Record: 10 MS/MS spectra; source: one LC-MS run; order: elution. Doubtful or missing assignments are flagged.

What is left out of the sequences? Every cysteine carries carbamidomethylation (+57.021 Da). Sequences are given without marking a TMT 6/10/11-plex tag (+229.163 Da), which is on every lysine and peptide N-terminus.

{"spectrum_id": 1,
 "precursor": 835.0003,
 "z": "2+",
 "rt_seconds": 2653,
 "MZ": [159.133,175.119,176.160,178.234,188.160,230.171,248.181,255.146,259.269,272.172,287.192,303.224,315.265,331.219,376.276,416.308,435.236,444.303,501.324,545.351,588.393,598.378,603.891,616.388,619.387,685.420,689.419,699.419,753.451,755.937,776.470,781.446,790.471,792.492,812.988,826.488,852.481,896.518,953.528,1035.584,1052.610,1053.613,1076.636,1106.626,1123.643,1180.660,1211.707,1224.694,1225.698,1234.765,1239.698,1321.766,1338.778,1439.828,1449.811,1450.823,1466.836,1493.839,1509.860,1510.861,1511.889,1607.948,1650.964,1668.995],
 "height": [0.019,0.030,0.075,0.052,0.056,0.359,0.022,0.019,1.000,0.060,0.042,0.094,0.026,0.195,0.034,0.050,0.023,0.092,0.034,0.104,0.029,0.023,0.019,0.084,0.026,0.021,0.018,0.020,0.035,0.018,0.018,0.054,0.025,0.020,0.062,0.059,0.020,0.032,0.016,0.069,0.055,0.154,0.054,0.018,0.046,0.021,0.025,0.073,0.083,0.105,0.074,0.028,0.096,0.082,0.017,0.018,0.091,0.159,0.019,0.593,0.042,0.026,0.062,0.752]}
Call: TITAPYKYPR selected as M+1
Reliability: 99%
Peak identities:
m/z 175.119: y1
m/z 230.171: whole tag
m/z 255.146: y2-NH3
m/z 272.172: y2
m/z 303.224: a1
m/z 331.219: b1
m/z 416.308: a2
m/z 435.236: y3
m/z 444.303: b2
m/z 545.351: b3
m/z 588.393: a4
m/z 598.378: b4-H2O
m/z 616.388: b4
m/z 792.492: y4
m/z 1035.584: y6-NH3
m/z 1052.610: y6
m/z 1053.613: y6 isotope
m/z 1106.626: y7-NH3
m/z 1123.643: y7
m/z 1224.694: y8
m/z 1225.698: y8 isotope

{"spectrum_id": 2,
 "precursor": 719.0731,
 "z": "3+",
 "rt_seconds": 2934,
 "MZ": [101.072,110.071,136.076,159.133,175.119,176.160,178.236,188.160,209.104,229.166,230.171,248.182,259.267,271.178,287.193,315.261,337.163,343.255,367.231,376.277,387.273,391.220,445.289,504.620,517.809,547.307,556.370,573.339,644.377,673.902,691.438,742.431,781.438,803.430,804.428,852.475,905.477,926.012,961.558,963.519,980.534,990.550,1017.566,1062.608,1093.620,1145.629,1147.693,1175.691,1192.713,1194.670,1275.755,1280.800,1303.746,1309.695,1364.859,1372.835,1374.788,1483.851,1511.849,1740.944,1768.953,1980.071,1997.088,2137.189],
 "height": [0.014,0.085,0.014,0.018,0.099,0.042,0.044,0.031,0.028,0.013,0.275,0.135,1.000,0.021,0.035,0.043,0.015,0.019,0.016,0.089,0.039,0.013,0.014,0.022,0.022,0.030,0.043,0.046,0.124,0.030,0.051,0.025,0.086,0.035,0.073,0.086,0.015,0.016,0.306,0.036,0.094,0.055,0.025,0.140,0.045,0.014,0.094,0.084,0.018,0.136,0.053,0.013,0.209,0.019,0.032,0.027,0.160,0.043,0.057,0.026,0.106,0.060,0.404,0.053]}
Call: GW[Oxidation]KDTIQAHAGEVLR
Reliability: 90%
Peak identities:
m/z 101.072: imm(Q)
m/z 110.071: imm(H)
m/z 175.119: y1
m/z 209.104: int AH
m/z 230.171: whole tag
m/z 271.178: y2-NH3
m/z 287.193: b1
m/z 337.163: int QAH
m/z 387.273: y3
m/z 391.220: y7(2+)
m/z 573.339: y5
m/z 644.377: y6
m/z 781.438: y7
m/z 852.475: y8
m/z 926.012: y14-H2O(2+)
m/z 961.558: b4
m/z 980.534: y9
m/z 1062.608: b5
m/z 1093.620: y10
m/z 1147.693: a6
m/z 1175.691: b6
m/z 1194.670: y11
m/z 1275.755: a7
m/z 1303.746: b7
m/z 1309.695: y12
m/z 1374.788: b8
m/z 1483.851: a9
m/z 1511.849: b9
m/z 1768.953: b12

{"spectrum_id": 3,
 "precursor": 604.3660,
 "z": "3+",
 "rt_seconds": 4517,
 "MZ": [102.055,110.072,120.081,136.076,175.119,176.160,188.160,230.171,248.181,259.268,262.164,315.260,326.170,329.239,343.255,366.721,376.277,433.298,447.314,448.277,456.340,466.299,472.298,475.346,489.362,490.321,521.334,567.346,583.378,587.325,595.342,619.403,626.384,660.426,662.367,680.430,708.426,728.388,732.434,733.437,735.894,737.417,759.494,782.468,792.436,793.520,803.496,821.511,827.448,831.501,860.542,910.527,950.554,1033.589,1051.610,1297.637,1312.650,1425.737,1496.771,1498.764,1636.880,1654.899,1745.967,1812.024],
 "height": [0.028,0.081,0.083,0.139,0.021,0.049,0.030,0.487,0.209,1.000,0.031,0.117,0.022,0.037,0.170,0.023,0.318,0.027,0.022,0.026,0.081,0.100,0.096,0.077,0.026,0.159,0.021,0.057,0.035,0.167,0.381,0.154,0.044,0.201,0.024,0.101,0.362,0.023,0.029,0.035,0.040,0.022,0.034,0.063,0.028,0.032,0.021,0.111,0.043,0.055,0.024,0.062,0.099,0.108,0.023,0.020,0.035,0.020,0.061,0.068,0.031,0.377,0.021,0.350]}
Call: VHELLETVGLNK selected as M+1
Reliability: 99%
Peak identities:
m/z 102.055: imm(E)
m/z 110.072: imm(H)
m/z 230.171: whole tag
m/z 329.239: b1
m/z 376.277: y1
m/z 466.299: b2
m/z 490.321: y2
m/z 567.346: a3
m/z 595.342: b3
m/z 660.426: y4
m/z 680.430: a4
m/z 708.426: b4
m/z 759.494: y5
m/z 793.520: a5
m/z 803.496: b5-H2O
m/z 821.511: b5
m/z 860.542: y6
m/z 950.554: b6
m/z 1033.589: b7-H2O
m/z 1051.610: b7

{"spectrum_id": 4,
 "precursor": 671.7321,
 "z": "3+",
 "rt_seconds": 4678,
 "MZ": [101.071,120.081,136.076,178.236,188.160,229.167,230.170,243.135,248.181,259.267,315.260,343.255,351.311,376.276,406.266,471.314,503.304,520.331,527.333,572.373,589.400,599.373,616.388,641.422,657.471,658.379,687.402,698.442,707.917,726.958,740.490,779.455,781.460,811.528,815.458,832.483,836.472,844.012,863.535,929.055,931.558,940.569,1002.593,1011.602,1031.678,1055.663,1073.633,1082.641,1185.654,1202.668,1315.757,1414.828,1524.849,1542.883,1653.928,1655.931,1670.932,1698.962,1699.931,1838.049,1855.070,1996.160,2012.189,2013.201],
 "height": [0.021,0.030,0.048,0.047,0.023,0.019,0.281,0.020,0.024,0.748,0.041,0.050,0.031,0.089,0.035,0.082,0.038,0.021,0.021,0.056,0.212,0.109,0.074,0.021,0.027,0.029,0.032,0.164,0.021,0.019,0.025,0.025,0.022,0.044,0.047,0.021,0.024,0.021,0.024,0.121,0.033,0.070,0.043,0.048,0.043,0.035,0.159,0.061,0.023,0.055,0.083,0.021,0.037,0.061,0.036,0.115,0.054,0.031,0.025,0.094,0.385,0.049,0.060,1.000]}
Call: LQQVIEAAVQN[Deamidated]GRK
Reliability: 99%
Peak identities:
m/z 101.071: imm(Q)
m/z 230.170: whole tag
m/z 315.260: a1
m/z 343.255: b1
m/z 376.276: y1
m/z 471.314: b2
m/z 572.373: y3-NH3
m/z 589.400: y3
m/z 599.373: b3
m/z 658.379: y10(2+)
m/z 687.402: y4-NH3
m/z 698.442: b4
m/z 707.917: y11(2+)
m/z 811.528: b5
m/z 815.458: y5-NH3
m/z 832.483: y5
m/z 931.558: y6
m/z 940.569: b6
m/z 1002.593: y7
m/z 1011.602: b7
m/z 1073.633: y8
m/z 1082.641: b8
m/z 1185.654: y9-NH3
m/z 1202.668: y9
m/z 1315.757: y10
m/z 1414.828: y11
m/z 1542.883: y12
m/z 1653.928: y13-NH3
m/z 1670.932: y13
m/z 2013.201: p

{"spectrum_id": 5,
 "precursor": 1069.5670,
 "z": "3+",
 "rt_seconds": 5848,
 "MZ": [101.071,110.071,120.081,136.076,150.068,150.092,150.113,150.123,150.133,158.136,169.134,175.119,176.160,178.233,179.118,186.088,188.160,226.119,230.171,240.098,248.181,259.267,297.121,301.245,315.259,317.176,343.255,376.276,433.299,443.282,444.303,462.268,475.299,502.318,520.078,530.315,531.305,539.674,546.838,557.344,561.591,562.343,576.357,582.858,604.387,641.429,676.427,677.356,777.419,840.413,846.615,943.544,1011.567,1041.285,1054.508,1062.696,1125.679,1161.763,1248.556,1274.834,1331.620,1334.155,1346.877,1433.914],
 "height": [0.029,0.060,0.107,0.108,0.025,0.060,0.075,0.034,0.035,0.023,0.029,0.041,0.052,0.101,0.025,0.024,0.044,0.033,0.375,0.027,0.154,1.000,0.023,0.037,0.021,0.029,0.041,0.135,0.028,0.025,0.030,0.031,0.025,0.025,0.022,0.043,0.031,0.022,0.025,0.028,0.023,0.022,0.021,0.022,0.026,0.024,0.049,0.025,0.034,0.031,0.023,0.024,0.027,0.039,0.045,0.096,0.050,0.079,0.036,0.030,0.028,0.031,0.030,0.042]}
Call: VNSM[Oxidation]YYDEFQSYSAIVSELKK selected as M+2
Reliability: 90%
Peak identities:
m/z 101.071: imm(Q)
m/z 120.081: imm(F)
m/z 136.076: imm(Y)
m/z 230.171: whole tag
m/z 301.245: a1
m/z 376.276: y1
m/z 443.282: b2
m/z 502.318: a3
m/z 530.315: b3
m/z 677.356: b4
m/z 840.413: b5
m/z 846.615: y3
m/z 1054.508: b7-CH4SO
m/z 1062.696: y5
m/z 1161.763: y6

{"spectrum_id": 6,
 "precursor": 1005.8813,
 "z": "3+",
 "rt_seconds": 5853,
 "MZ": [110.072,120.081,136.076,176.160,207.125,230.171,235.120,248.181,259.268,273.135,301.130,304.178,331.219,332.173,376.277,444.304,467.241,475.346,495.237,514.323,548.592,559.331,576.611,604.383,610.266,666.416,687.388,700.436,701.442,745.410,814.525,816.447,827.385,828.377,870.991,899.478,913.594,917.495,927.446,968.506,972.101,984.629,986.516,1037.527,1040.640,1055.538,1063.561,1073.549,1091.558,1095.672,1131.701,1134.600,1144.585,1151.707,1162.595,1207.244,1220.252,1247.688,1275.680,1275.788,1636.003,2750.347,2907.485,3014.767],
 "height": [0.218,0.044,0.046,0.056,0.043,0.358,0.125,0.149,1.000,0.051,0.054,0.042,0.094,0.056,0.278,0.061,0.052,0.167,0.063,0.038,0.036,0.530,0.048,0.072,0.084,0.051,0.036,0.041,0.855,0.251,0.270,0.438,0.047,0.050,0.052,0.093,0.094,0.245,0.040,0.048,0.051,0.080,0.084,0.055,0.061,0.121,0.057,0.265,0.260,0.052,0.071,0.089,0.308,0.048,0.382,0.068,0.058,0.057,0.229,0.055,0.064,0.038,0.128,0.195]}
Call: TLDWATSSAIPPHYN[Deamidated]FAVLPEVK
Reliability: 80%
Next best: TLDWATSSAIPPHYNFAVLPEVK selected as M+1 (5%)
Deamidation and a 13C precursor both add about 1 Da.
Peak identities, taking the likeliest candidate:
m/z 110.072: imm(H)
m/z 120.081: imm(F)
m/z 136.076: imm(Y)
m/z 207.125: int PH-CO
m/z 230.171: whole tag
m/z 235.120: int PH
m/z 273.135: int HY-CO
m/z 301.130: int HY
m/z 331.219: b1
m/z 332.173: int PPH
m/z 376.277: y1
m/z 444.304: b2
m/z 475.346: y2
m/z 495.237: int PPHY
m/z 559.331: b3
m/z 604.383: y3
m/z 610.266: int PPHYN[Deamidated]
m/z 701.442: y4
m/z 745.410: b4
m/z 814.525: y5
m/z 816.447: b5
m/z 899.478: b6-H2O
m/z 913.594: y6
m/z 917.495: b6
m/z 984.629: y7
m/z 986.516: b7-H2O
m/z 1063.561: a8
m/z 1073.549: b8-H2O
m/z 1091.558: b8
m/z 1131.701: y8
m/z 1134.600: a9
m/z 1144.585: b9-H2O
m/z 1162.595: b9
m/z 1247.688: a10
m/z 1275.680: b10

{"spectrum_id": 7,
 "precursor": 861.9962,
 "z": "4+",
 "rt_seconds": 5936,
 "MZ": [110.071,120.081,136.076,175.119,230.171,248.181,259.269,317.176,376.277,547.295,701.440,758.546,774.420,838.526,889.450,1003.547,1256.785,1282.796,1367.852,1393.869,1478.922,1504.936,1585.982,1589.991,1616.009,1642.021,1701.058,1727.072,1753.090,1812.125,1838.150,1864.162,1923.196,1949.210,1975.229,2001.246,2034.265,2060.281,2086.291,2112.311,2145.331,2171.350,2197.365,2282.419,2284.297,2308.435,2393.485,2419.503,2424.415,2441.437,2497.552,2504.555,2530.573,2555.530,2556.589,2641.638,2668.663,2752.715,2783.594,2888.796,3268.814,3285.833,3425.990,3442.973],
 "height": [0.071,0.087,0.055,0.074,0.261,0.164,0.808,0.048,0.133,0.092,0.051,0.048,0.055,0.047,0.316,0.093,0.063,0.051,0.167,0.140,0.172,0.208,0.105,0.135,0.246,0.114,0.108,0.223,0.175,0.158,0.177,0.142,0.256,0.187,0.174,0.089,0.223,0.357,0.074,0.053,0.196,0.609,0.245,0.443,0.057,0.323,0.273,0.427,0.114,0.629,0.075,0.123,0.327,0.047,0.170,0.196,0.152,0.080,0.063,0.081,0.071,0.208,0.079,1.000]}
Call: TSELNDIPENFIVRPYVPQLEILKR selected as M+3
Reliability: 50%
Next best: TSELNDIPEN[Deamidated]FIVRPYVPQLEILKR selected as M+2 (10%)
Deamidation and a 13C precursor both add about 1 Da.
Peak identities, taking the likeliest candidate:
m/z 120.081: imm(F)
m/z 136.076: imm(Y)
m/z 175.119: y1
m/z 230.171: whole tag
m/z 547.295: b3
m/z 758.546: y4
m/z 774.420: b5
m/z 889.450: b6

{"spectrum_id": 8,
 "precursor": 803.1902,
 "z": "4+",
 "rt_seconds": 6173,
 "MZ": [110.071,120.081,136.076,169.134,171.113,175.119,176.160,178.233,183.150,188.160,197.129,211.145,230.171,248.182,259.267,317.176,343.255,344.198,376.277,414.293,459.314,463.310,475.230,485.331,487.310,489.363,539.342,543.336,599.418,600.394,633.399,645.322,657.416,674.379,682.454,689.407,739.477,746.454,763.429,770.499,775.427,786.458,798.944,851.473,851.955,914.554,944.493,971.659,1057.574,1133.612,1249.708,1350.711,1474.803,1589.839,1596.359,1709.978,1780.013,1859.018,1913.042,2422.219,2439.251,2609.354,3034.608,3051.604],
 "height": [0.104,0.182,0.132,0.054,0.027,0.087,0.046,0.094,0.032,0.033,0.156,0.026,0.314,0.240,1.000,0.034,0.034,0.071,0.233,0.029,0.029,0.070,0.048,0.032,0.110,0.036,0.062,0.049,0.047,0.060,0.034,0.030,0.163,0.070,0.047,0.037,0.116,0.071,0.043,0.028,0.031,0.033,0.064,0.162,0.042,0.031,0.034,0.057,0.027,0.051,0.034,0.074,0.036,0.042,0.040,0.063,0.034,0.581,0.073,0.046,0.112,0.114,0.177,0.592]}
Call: SGLLGISGFSSDLRDIVEATKEGNER selected as M+1
Reliability: 90%
Peak identities:
m/z 120.081: imm(F)
m/z 175.119: y1
m/z 230.171: whole tag
m/z 459.314: a3
m/z 475.230: y4
m/z 487.310: b3
m/z 600.394: b4
m/z 657.416: b5
m/z 770.499: b6
m/z 914.554: b8
m/z 944.493: y6-NH3
m/z 1133.612: y8
m/z 1350.711: b12
m/z 1474.803: y11
m/z 1589.839: y12
m/z 1859.018: y14
m/z 2422.219: y20-NH3
m/z 2439.251: y20
m/z 2609.354: y22
m/z 3034.608: b25

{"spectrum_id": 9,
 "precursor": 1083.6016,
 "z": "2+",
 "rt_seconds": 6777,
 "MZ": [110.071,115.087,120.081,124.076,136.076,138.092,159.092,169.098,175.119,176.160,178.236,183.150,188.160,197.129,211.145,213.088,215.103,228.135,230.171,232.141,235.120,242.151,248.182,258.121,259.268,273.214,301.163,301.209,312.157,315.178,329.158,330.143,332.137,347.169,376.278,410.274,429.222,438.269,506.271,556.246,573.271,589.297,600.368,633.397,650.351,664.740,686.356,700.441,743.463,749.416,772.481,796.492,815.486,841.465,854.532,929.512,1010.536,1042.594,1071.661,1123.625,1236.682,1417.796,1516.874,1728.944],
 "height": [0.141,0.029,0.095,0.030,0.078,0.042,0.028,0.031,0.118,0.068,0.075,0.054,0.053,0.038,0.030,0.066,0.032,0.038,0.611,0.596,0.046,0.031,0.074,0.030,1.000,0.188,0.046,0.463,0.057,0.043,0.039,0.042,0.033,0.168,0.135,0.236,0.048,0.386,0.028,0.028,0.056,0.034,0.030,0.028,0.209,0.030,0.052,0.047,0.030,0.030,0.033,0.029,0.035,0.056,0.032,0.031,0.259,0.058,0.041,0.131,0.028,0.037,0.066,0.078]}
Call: AHPDVFNILLQVLEDGR selected as M+1
Reliability: 99%
Peak identities:
m/z 110.071: imm(H)
m/z 120.081: imm(F)
m/z 175.119: y1
m/z 213.088: int PD
m/z 215.103: int DV
m/z 228.135: int NI
m/z 230.171: whole tag
m/z 232.141: y2
m/z 235.120: int HP
m/z 242.151: int LQ
m/z 273.214: a1
m/z 301.209: b1
m/z 312.157: int PDV
m/z 329.158: y3-H2O
m/z 330.143: y3-NH3
m/z 347.169: y3
m/z 410.274: a2
m/z 438.269: b2
m/z 573.271: int PDVFN
m/z 589.297: y5
m/z 650.351: b4
m/z 686.356: int PDVFNI
m/z 749.416: b5
m/z 929.512: y8
m/z 1010.536: b7
m/z 1042.594: y9
m/z 1123.625: b8

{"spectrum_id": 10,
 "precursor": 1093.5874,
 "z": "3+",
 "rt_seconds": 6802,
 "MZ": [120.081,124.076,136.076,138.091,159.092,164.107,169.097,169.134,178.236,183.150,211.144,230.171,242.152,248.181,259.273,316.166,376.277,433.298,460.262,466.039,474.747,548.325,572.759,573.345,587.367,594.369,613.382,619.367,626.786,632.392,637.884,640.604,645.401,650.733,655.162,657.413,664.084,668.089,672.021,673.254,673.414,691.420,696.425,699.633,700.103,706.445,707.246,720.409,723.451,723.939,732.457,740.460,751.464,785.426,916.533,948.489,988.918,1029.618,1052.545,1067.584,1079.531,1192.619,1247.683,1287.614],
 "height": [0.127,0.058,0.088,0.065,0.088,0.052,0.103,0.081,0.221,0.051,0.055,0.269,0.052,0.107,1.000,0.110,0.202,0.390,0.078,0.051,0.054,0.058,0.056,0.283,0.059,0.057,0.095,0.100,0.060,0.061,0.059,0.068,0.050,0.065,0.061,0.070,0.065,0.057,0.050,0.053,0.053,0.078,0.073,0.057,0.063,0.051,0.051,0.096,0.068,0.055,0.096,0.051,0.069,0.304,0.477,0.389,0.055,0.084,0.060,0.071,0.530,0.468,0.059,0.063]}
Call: ETLPDYMIPAFWVTLNELPVTAN[Deamidated]GK
Reliability: 99%
Peak identities:
m/z 120.081: imm(F)
m/z 136.076: imm(Y)
m/z 159.092: imm(W)
m/z 169.097: int PA
m/z 183.150: int LP-CO
m/z 211.144: int LP
m/z 230.171: whole tag
m/z 316.166: int PAF
m/z 376.277: y1
m/z 433.298: y2
m/z 460.262: b2
m/z 548.325: y3
m/z 573.345: b3
m/z 619.367: y4
m/z 720.409: y5
m/z 785.426: b5
m/z 916.533: y7
m/z 948.489: b6
m/z 1029.618: y8
m/z 1079.531: b7
m/z 1192.619: b8

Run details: Organism: Bacillus subtilis PY79. Sample conditions: strain: PY79; material: mature spores; extract: high pH reversed-phase peptide fraction; fraction: 6. Proteolysis was carried out with trypsin. Tandem mass spectra were obtained on Orbitrap Fusion.